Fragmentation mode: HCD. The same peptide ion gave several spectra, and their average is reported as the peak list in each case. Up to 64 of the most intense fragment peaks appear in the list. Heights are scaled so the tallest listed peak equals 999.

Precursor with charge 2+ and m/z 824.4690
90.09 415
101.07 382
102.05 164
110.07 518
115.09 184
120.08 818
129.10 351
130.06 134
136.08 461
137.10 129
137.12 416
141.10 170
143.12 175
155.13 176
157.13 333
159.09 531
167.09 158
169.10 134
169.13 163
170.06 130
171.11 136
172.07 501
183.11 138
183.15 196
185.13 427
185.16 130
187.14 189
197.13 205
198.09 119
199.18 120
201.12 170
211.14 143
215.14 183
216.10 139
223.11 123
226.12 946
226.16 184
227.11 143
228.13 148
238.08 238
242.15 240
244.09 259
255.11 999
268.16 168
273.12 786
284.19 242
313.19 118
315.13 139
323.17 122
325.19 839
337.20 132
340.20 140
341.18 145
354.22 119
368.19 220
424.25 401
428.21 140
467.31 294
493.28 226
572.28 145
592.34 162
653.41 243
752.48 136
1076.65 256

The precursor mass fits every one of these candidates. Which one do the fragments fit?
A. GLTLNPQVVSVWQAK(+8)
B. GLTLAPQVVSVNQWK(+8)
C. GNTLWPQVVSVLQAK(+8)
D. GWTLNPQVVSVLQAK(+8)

Answer C: GNTLWPQVVSVLQAK(+8).

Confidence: 0.99
Fragment matches: [(155.13, "y1"), (226.16, "y2"), (354.22, "y3"), (467.31, "y4"), (653.41, "y6"), (752.48, "y7"), (1076.65, "y10"), (172.07, "b2"), (273.12, "b3"), (572.28, "b5"), (137.12, "y1-18"), (337.20, "y3-17"), (255.11, "b3-18"), (368.19, "b4-18"), (313.19, "int(LQA)"), (325.19, "int(PQV)"), (424.25, "int(PQVV)"), (101.07, "Imm-Q"), (159.09, "Imm-W")]